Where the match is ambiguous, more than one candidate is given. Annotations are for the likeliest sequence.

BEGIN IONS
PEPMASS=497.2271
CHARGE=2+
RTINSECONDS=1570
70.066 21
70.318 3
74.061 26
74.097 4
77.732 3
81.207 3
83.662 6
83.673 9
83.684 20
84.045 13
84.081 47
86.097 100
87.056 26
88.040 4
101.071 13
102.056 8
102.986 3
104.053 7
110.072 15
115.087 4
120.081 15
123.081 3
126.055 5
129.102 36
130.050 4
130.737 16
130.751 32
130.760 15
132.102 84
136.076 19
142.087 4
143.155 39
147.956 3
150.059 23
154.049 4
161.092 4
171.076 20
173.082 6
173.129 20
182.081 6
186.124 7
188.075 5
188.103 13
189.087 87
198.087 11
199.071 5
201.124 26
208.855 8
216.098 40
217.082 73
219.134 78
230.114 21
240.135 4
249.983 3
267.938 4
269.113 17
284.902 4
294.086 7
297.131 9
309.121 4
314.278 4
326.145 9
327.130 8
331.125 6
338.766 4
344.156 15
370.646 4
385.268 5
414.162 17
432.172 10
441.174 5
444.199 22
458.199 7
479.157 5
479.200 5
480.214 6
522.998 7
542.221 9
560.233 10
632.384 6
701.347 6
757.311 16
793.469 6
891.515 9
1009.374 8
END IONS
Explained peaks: 132.102 = y1; 219.134 = y2; 217.082 = b2; 331.125 = b3; 432.172 = b4; 560.233 = b5; 201.124 = y2-H2O; 199.071 = b2-H2O; 414.162 = b4-H2O; 542.221 = b5-H2O; 757.311 = b7-H2O; 189.087 = a2; 326.145 = int. NTQ-H2O; 344.156 = int. NTQ; 458.199 = int. NTQN; 74.061 = imm(T); 84.045 = imm(E-H2O); 86.097 = imm(L/I); 87.056 = imm(N); 101.071 = imm(Q); 102.056 = imm(E)
Best match: SENTQNTSL [firm, 99%]
Mods: none | Intensity explained: 48% | Bonds covered: 6 of 8 | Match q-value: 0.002 | Protein: Sentrin-specific protease 6 (SENP6, Q9GZR1) | Species: Homo sapiens | Residues the ladder does not order: S1-E2, N6-T7

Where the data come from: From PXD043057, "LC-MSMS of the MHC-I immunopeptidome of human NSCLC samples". This one is from Homo sapiens. Proteogenomic study of the MHC class I immunopeptidome of primary non-small cell lung cancer tumors, using sample-specific RNA-seq databases to identify MHC I-associated peptides and classify them as mutated or unmutated tumor antigens. All runs are tumor samples from individual patients, some injected twice, with no treatment or control groups. Recorded for this sample: material: lung tumor tissue; clinical group: non-small cell lung carcinoma; extract: MHC class I immunoprecipitation (W6/32), eluted peptides. Data were acquired on peptides that had not been treated with a protease. The data come from orbitrap.